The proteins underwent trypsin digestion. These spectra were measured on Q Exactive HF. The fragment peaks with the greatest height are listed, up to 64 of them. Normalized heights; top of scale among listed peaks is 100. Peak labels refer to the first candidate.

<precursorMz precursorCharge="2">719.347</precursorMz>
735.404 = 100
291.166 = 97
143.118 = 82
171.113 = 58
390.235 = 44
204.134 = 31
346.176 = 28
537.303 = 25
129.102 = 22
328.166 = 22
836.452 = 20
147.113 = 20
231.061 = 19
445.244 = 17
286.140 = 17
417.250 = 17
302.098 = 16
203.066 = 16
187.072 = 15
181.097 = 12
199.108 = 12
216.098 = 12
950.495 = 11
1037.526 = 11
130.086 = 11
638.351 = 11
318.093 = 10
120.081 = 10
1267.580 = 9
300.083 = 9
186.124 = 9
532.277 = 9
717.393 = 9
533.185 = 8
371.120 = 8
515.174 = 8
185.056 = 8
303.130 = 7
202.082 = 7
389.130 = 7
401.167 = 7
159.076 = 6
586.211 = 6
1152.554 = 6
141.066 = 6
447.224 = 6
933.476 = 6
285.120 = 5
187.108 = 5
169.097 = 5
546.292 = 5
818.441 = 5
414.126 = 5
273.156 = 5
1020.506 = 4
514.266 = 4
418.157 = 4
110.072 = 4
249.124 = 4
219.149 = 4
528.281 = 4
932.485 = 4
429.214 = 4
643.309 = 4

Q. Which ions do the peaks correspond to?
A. y1 +K 147.113, y2 +G 204.134, y3 +S 291.166, y4 +V 390.235, y5 +F 537.303, y6 +T 638.351, y7 +P 735.404, y8 +T 836.452, y9 +N 950.495, y10 +S 1037.526, y11 +D 1152.554, y12 +D 1267.580, b2 +VA 171.113, b3 +D 286.140, b4 +D 401.167, y1-H2O 129.102, y1-NH3 130.086, y2-H2O 186.124, y2-NH3 187.108, y3-H2O 273.156, y7-H2O 717.393, y8-H2O 818.441, y9-H2O 932.485, y9-NH3 933.476, y10-NH3 1020.506, a2 143.118, int. AD-CO 159.076, int. TP-H2O 181.097, int. DS-H2O 185.056, int. AD 187.072, int. TP 199.108, int. SN 202.082, int. DS 203.066, int. NT 216.098, int. DD 231.061, int. TF 249.124, int. SNT-H2O 285.120, int. DDS-H2O 300.083, int. ADD 302.098, int. SNT 303.130, int. DDS 318.093, int. PTF-H2O 328.166, int. PTF 346.176, int. ADDS 389.130, int. DSNT 418.157, int. PTFV 445.244, int. TPTF 447.224, int. PTFVS 532.277, imm. F 120.081

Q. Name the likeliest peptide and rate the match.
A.
1) VADDSNTPTFVSGK - 99%

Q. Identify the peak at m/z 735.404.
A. That peak, m/z 735.404, is y7: the last 7 residues (PTFVSGK), charge 1+.